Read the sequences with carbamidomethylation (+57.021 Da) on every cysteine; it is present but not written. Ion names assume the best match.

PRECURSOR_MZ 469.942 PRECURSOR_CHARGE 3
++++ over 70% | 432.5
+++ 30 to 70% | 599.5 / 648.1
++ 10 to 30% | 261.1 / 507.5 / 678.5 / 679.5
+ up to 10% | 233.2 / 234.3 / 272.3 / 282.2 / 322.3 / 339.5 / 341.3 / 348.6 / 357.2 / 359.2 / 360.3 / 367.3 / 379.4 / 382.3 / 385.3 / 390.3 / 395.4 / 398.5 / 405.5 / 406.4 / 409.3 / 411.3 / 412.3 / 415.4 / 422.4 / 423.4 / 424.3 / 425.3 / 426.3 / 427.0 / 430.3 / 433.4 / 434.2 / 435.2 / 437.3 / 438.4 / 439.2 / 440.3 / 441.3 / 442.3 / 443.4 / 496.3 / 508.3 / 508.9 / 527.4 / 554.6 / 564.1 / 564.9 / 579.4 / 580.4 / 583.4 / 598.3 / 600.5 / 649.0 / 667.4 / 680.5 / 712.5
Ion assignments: {"y2 +PR": 272.3, "y3 +S": 359.2, "y4 +H": 496.3, "y5 +S": 583.4, "y6(3+) +L": 233.2, "y9(2+) +FAV": 507.5, "y10(2+) +I": 564.1, "y11(2+) +A": 599.5, "y12(2+) +P": 648.1, "y12(3+)": 432.5, "b3 +IPA": 282.2, "b4 +I": 395.4, "y6-18": 678.5, "y6-18+i": 679.5}
Best hit: IPAIFAVLSHSPR (secure, 99%)
PTMs: none
Chemical formula: C66H106N18O16
Calculated monoisotopic mass: 1406.8034 Da
Bonds covered: 9 of 12
Source protein: Thioredoxin (TCDM_04728, V5BFX1)
Residues: 192-204
Organism: Trypanosoma cruzi

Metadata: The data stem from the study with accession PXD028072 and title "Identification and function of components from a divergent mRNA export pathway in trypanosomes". Source organism: Trypanosoma cruzi Dm28c. The study looks for protein interactors of the mRNA export factors TcSub2 and TceIF4AIII in Trypanosoma cruzi, to find new parts of the trypanosome mRNA maturation and export machinery. Each bait purification is paired with a wild-type control purification. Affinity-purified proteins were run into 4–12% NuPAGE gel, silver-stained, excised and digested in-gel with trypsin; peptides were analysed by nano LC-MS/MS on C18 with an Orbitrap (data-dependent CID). Conditions of this sample: strain: Dm28c; treatment: pull-down bait TcSub2. Digestion enzyme: trypsin. Instrument: LTQ Orbitrap XL ETD. Fragment masses are of low resolution, good to about 0.5 m/z.